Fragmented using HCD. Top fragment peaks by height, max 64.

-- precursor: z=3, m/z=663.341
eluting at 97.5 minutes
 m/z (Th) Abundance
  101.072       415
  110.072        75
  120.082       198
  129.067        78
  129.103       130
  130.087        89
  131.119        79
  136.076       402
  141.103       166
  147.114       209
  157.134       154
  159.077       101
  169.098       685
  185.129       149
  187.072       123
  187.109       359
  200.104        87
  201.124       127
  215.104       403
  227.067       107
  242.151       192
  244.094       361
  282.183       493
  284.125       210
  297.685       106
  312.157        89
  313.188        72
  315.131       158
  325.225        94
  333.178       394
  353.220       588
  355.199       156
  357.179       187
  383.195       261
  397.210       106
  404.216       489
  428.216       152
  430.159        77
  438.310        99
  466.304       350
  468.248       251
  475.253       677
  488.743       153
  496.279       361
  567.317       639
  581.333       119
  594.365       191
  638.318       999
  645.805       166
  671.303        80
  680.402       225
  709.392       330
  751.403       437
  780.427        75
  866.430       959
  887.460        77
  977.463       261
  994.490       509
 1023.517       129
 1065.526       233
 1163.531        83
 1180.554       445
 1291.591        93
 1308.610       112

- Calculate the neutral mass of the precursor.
  The expression (m/z − 1.00728) × 3 evaluates to 1987.001 Da.

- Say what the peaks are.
  y1 +K: 147.114
y3 +GE: 333.178
y4 +A: 404.216
y5 +A: 475.253
y6 +Y: 638.318
y7 +L: 751.403
y8 +D: 866.430
y9 +Q: 994.490
y10 +A: 1065.526
y11 +D: 1180.554
y12 +Q: 1308.610
y17++: 887.460
b2 +VD: 215.104
b3 +P: 312.157
b4 +A: 383.195
b5 +L: 496.279
b6 +A: 567.317
b7 +L: 680.402
y1-H2O: 129.103
y1-NH3: 130.087
y9-NH3: 977.463
y9-H2O++: 488.743
y11-NH3: 1163.531
y12-NH3: 1291.591
y12-H2O++: 645.805
a2: 187.109
a4: 355.199
AG internal: 129.067
PA-CO internal: 141.103
AL-CO internal: 157.134
DA-CO internal: 159.077
PA internal: 169.098
AL internal: 185.129
DA internal: 187.072
AQ internal: 200.104
LQ internal: 242.151
QD internal: 244.094
PAL internal: 282.183
DPA internal: 284.125
ALQ internal: 313.188
QDA internal: 315.131
PALA internal: 353.220
LQD internal: 357.179
DPAL internal: 397.210
ALQD internal: 428.216
DAQD internal: 430.159
PALAL internal: 466.304
PALALQ internal: 594.365
immonium Q: 101.072
immonium Y: 136.076

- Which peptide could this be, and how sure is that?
  VDPALALQDAQDLYAAGEK
P(correct): 0.99
Next best: -

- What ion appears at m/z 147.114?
  The peak at m/z 147.114 is the ion y1, which here means the last residue (K), charge 1+.

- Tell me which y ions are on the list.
  y1, y3, y4, y5, y6, y7, y8, y9, y10, y11, y12 and y17.

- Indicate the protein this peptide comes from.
  Annexin A8-like protein 1 (ANXA8L1, Q5VT79), residues 174 to 192.

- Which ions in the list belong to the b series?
  b2, b3, b4, b5, b6 and b7.